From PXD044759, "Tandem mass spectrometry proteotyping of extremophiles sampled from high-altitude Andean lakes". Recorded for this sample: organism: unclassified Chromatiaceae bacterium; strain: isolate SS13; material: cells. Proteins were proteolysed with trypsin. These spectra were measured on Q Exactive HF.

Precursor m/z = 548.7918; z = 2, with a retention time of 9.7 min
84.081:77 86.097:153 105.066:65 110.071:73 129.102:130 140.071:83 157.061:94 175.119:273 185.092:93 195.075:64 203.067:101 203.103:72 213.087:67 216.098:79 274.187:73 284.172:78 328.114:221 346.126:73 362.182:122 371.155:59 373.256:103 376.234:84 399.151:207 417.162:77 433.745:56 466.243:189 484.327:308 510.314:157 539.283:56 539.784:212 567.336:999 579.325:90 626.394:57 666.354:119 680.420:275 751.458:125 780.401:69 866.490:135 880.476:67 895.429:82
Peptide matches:
1. ETDAIGHVVR (confidence 0.99)
Formula: C46H77N15O16; Calculated mass: 1095.5673 Da; Mass error: +1.6 ppm; Backbone bonds with an ion: 8 of 9; Neutral mass: 1095.569 Da
Identified fragments: L/I immonium = 86.097; H immonium = 110.071; y1+ = 175.119; a2+ = 203.103; b2-H2O+ = 213.087; y2+ = 274.187; y5++ = 284.172; b3-H2O+ = 328.114; b3+ = 346.126; y3+ = 373.256; y7++ = 376.234; b4-H2O+ = 399.151; b4+ = 417.162; y8++ = 433.745; y4+ = 510.314; precursor-H2O++ = 539.784; y5+ = 567.336; y6+ = 680.420; y7+ = 751.458; y8+ = 866.490